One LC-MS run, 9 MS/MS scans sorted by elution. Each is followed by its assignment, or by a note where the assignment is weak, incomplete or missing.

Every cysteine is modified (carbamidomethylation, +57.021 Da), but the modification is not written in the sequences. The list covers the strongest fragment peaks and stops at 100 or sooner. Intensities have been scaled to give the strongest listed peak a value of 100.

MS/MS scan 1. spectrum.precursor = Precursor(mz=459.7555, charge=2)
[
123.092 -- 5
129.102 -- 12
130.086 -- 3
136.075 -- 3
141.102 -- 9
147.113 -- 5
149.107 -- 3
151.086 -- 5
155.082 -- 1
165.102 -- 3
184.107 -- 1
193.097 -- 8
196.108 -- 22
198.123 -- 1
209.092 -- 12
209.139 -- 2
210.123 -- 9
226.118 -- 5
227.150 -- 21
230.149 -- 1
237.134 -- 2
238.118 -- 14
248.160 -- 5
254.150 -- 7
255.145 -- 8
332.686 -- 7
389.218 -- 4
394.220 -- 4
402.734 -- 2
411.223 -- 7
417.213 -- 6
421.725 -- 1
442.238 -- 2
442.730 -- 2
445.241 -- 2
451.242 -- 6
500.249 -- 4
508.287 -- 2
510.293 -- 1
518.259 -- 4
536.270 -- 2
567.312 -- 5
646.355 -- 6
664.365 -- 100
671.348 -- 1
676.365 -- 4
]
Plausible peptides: unidentified

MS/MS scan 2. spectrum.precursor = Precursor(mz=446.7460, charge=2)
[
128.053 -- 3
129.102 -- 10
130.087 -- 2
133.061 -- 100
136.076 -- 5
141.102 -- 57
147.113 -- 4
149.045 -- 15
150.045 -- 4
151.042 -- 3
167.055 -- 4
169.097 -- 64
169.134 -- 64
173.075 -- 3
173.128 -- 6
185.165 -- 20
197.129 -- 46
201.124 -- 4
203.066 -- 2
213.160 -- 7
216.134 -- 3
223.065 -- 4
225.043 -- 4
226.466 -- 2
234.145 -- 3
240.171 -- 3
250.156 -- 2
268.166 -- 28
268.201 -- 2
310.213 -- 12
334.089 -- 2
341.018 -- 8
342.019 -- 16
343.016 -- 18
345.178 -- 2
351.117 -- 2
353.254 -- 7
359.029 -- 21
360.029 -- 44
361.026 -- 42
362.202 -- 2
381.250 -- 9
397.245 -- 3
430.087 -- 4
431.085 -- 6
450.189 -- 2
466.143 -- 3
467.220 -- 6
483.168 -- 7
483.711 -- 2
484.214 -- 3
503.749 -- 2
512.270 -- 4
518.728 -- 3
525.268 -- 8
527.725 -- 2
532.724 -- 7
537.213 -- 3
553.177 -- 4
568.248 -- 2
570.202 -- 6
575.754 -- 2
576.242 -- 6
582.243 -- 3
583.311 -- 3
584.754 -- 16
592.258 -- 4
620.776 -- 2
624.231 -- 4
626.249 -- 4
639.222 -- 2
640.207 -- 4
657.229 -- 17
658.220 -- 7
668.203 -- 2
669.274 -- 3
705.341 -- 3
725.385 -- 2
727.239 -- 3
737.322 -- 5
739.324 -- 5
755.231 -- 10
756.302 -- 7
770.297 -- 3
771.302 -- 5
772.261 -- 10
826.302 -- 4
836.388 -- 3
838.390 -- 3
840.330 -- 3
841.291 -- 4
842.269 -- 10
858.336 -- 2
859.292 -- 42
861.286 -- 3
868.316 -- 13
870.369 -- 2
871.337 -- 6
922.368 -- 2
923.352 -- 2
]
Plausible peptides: no peptide assigned

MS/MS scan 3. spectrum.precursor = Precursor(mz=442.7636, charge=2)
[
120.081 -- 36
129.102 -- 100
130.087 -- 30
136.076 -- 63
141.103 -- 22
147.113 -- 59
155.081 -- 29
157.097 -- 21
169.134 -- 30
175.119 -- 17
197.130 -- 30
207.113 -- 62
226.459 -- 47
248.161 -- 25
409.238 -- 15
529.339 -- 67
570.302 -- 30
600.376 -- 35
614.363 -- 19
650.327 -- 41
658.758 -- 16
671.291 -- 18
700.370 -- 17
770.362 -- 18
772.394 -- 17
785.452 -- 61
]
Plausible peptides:
- VGQAPLATK (confidence 95%)
PTMs: none
Theoretical neutral mass: 883.5127 Da
Order not shown by the fragments: P5-A7
Peak assignments:
  147.113 y1
  248.161 y2
  529.339 y5
  600.376 y6
  785.452 y8
  157.097 b2
  130.087 y1-NH3
  129.102 a2

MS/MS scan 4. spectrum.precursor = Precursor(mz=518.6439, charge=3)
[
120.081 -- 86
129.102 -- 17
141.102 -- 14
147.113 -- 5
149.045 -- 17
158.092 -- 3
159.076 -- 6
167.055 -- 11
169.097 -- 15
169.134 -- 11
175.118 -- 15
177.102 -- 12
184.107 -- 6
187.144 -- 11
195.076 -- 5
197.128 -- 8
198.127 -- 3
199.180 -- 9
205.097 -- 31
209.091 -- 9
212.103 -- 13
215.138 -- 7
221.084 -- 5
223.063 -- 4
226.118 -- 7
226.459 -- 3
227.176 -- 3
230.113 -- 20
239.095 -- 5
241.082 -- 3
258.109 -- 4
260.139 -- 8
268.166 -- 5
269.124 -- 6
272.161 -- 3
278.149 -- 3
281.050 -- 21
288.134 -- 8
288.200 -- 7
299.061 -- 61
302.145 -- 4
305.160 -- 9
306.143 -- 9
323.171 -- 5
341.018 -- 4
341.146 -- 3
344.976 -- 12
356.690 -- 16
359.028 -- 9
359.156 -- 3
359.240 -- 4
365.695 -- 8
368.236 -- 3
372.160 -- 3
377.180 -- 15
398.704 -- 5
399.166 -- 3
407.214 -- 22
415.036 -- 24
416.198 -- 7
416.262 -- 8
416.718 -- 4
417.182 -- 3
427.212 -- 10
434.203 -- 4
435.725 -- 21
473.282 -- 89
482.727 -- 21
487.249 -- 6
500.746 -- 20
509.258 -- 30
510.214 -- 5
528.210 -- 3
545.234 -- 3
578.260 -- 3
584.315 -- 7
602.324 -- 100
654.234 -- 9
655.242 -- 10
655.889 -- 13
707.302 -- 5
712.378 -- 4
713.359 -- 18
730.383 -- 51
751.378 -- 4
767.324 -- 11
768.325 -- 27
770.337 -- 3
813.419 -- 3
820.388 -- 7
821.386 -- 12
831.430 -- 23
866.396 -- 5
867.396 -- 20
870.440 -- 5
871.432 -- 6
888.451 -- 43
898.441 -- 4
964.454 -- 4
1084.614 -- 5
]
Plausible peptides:
- LSRLGALLQEAVGAR (confidence 80%)
Peak assignments:
  175.118 y1
  473.282 y5
  602.324 y6
  730.383 y7
  365.695 y7++
  1084.614 y11
  158.092 y1-NH3
  584.315 y6-H2O
  712.378 y7-H2O
  713.359 y7-NH3
  356.690 y7-H2O++

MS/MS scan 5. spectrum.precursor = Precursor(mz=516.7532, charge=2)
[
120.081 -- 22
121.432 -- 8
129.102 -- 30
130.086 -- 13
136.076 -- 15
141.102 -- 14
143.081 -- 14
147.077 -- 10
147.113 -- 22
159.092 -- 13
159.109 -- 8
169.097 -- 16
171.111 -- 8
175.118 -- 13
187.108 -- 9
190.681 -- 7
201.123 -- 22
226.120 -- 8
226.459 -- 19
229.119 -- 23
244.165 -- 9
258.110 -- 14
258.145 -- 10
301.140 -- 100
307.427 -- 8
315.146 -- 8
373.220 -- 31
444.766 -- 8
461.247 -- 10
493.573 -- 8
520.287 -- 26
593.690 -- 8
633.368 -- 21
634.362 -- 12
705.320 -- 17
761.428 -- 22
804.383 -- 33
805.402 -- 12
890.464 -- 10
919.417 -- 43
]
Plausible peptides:
- IDVDEWQK (confidence 90%)
PTMs: none
Theoretical neutral mass: 1031.4924 Da
Order not shown by the fragments: D4-E5, W6-Q7
Peak assignments:
  147.113 y1
  461.247 y3
  705.320 y5
  804.383 y6
  919.417 y7
  229.119 b2
  129.102 y1-H2O
  130.086 y1-NH3
  258.145 y2-NH3
  201.123 a2
  159.092 imm(W)

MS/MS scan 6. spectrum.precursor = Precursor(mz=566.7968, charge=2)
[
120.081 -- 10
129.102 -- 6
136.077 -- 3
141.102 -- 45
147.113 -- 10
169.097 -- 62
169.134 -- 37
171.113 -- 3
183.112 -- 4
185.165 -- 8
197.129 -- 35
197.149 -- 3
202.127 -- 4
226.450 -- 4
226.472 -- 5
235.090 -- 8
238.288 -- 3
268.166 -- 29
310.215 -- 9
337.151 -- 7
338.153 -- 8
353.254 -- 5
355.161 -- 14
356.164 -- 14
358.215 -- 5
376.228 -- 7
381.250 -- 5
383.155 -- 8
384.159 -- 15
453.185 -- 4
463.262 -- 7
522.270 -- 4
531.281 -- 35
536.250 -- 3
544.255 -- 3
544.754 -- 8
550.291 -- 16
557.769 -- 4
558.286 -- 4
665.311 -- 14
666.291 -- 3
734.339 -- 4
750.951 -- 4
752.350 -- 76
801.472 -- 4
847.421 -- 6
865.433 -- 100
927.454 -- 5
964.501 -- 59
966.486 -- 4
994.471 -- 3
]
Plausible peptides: no confident match

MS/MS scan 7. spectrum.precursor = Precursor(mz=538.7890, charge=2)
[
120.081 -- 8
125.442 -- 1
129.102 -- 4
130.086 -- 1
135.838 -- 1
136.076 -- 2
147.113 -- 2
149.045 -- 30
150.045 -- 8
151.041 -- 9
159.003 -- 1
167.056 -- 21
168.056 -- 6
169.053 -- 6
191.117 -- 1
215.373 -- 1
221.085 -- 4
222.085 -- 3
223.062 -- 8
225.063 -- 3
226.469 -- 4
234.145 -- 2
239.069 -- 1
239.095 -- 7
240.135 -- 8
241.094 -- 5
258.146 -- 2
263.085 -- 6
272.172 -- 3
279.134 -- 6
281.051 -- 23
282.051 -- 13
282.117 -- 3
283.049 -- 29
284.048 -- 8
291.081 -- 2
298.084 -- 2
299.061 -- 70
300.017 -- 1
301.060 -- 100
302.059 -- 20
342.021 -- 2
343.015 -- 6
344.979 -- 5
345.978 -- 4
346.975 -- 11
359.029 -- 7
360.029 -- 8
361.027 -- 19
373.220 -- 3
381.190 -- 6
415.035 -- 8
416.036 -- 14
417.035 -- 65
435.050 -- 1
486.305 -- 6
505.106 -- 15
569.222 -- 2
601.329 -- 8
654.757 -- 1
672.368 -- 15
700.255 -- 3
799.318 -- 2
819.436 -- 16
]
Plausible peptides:
- GSIFADLTPR (confidence 90%)
PTMs: none
Theoretical neutral mass: 1075.5662 Da
Order not shown by the fragments: G1-I3, P9-R10
Peak assignments:
  272.172 y2
  373.220 y3
  486.305 y4
  601.329 y5
  672.368 y6
  819.436 y7
  258.146 b3
  240.135 b3-H2O
  120.081 imm(F)

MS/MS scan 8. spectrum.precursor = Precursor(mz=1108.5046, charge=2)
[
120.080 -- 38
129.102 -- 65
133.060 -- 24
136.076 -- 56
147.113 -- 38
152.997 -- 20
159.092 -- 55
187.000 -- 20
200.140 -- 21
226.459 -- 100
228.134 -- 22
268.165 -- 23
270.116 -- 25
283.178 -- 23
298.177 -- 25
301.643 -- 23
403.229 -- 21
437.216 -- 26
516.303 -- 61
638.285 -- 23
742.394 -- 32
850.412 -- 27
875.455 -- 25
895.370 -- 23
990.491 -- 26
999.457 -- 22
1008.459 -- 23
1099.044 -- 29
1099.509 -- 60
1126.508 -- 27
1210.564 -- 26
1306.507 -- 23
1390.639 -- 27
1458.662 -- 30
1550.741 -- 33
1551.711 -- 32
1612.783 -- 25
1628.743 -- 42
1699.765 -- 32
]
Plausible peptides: unknown

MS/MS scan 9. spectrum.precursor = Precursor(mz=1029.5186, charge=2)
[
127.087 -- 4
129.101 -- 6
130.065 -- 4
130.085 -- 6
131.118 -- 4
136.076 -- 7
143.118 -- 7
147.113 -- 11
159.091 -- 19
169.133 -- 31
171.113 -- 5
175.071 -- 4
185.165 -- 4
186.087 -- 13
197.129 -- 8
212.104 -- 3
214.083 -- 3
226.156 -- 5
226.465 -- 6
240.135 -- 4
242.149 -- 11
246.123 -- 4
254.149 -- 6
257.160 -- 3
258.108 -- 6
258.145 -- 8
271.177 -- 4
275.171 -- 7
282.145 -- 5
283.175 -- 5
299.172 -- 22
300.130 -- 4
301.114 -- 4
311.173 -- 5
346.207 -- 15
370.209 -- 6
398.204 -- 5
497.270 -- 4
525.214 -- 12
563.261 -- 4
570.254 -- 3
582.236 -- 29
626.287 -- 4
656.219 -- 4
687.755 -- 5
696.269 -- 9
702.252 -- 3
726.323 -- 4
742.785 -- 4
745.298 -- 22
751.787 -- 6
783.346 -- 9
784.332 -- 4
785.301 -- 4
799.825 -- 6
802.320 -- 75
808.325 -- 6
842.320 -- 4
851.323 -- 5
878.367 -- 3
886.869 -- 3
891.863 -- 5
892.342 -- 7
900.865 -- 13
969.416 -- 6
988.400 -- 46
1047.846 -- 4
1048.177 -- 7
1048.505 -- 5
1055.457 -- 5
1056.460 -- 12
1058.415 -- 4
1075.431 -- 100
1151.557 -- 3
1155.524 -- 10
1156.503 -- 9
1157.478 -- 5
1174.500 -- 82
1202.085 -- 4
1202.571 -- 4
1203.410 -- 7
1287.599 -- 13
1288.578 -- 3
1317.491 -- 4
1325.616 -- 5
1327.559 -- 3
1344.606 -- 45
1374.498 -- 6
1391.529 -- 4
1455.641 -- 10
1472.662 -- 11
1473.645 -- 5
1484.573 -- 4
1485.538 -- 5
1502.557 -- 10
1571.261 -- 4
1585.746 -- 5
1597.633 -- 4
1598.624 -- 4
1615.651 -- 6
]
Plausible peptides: no reliable match

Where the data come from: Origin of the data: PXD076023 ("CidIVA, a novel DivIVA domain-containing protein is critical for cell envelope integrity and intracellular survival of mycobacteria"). Recorded for this sample: organism: Mycobacterium smegmatis; material: cell lysate immunoprecipitate; treatment: anti-FLAG pull-down; time: 12 h growth. Digestion was done with trypsin. For these measurements the instrument was orbitrap and fragmentation was done by HCD.